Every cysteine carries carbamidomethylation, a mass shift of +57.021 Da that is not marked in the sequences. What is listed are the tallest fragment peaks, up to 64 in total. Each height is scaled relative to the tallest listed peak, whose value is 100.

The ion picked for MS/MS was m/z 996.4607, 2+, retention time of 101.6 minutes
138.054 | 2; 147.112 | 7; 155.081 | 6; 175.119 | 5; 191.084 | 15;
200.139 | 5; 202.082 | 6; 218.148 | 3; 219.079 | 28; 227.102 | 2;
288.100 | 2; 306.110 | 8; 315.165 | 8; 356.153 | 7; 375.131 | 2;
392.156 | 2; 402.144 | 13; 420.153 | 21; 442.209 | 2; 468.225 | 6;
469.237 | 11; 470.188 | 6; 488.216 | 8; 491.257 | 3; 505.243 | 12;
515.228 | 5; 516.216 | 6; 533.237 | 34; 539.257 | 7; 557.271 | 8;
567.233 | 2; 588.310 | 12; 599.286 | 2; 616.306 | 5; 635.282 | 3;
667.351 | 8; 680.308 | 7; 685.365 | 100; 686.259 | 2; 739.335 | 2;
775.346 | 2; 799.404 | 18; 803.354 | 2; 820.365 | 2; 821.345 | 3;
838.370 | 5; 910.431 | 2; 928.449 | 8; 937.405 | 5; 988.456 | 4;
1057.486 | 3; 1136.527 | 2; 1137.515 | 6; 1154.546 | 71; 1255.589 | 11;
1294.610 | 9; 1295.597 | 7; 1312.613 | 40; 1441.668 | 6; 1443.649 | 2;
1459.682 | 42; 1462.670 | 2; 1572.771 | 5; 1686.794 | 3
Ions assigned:
* 147.112 = y1
* 218.148 = y2
* 491.257 = y4
* 588.310 = y5
* 685.365 = y6
* 799.404 = y7
* 928.449 = y8
* 1057.486 = y9
* 1154.546 = y10
* 1255.589 = y11
* 1312.613 = y12
* 1459.682 = y13
* 1572.771 = y14
* 1686.794 = y15
* 219.079 = b2
* 306.110 = b3
* 420.153 = b4
* 533.237 = b5
* 680.308 = b6
* 838.370 = b8
* 200.139 = y2-H2O
* 667.351 = y6-H2O
* 910.431 = y8-H2O
* 1136.527 = y10-H2O
* 1137.515 = y10-NH3
* 1294.610 = y12-H2O
* 1295.597 = y12-NH3
* 1441.668 = y13-H2O
* 155.081 = b2-CH4SO
* 288.100 = b3-H2O
* 356.153 = b4-CH4SO
* 402.144 = b4-H2O
* 469.237 = b5-CH4SO
* 515.228 = b5-H2O
* 516.216 = b5-NH3
* 616.306 = b6-CH4SO
* 820.365 = b8-H2O
* 821.345 = b8-NH3
* 191.084 = a2
* 392.156 = a4
* 505.243 = a5
* 202.082 = internal SN
* 227.102 = internal PE
* 315.165 = internal SNI
* 442.209 = internal PSWA
* 468.225 = internal PPSW
* 470.188 = internal PEEN
* 539.257 = internal PPSWA
Peptide: M(+15.99)ASNIFGTPEENPPSWAK
Probability: 0.99
Modified residues: oxidation on M1; Monoisotopic mass: 1990.9095 Da; Precursor error: -1.3 ppm; Backbone bonds with an ion: 15 of 17; Source protein: Jupiter microtubule associated homolog 1 (Jpt1, P97825); Location: 47-64; Protein's organism: Mus musculus; Stretches of unproven order: M1-A2, S15-W16

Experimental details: Source organism: Mus musculus. The study asks how loss of the adaptor protein GRB2 in microglia affects brain development and cerebrospinal fluid homeostasis. Whole brains from control (Grb2 fl/fl) mice and hydrocephalic mice with microglia-specific Grb2 deletion (Cx3cr1-Cre Grb2 fl/fl) were compared by label-free proteomics. Recorded for this sample: material: whole brain; genotype: microglia-specific Grb2 knockout (Cx3cr1-Cre Grb2 fl/fl); health: hydrocephalus. Proteins were cut into peptides with trypsin. Precursors were fragmented using HCD; instrument: Q Exactive Plus.